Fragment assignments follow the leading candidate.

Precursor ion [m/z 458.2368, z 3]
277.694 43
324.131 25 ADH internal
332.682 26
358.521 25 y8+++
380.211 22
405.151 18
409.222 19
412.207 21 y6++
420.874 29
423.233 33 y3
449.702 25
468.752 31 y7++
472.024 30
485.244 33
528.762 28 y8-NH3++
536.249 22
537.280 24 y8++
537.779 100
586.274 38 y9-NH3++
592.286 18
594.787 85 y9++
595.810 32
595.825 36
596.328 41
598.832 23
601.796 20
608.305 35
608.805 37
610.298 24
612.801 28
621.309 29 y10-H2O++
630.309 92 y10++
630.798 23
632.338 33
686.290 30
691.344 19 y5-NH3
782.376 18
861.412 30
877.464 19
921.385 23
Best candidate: IADHIDRETFR
Estimated confidence: 0.99
Formula: C59H93N19O19 | Theoretical neutral mass: 1371.6895 Da | Error: -0.7 ppm | Share of listed intensity explained: 35% | Protein match: Superfamily II DNA and RNA helicase (SAMN05444388_10423, A0A1M5M293) | Protein positions: 123-133 | Organism: Flavobacterium johnsoniae | Precursor neutral mass: 1371.689 Da

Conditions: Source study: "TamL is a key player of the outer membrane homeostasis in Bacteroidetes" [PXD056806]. The sample derives from Flavobacterium johnsoniae. The sample: medium: CYE medium. For digestion, trypsin was used. The mass spectrometer used for acquisition was timsTOF Pro.